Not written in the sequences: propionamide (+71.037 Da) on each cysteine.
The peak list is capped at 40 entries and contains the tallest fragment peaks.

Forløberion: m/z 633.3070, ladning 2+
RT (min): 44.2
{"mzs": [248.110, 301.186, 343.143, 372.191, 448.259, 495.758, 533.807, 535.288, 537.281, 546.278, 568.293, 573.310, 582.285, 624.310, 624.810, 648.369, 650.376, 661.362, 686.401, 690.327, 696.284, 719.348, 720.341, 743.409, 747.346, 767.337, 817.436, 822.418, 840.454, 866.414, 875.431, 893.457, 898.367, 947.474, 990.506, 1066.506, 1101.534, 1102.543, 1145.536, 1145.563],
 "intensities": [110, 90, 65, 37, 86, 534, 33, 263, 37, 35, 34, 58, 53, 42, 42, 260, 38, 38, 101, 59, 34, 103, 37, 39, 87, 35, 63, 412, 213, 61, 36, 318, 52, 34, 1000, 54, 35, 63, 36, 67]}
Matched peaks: 301.186 -> y3 | 448.259 -> y4 | 535.288 -> y5 | 648.369 -> y6 | 822.418 -> y7 | 893.457 -> y8 | 990.506 -> y9 | 495.758 -> y9^2 | 546.278 -> y10^2 | 537.281 -> y10-18^2 | 248.110 -> a2 | 343.143 -> internal PAC | 690.327 -> internal PACISF
Proposed peptide: CTPACISFGPK (0.99)
Modifications: only the fixed ones
Molecular formula: C55H88N14O16S2
Calculated mass: 1264.5944 Da
Matched intensity: 68%
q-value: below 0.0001
Protein match: Heat shock 70 kDa protein 4 (HSPA4, P34932)
Protein positions: 34-44

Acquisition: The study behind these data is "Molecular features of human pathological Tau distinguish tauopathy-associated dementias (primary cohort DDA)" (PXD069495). The sample was sourced from Homo sapiens. Sample conditions: material: cerebral cortex; clinical group: Alzheimer disease; extract: sarkosyl-insoluble fraction. Protease for the digest: trypsin. Instrument used: timsTOF Pro.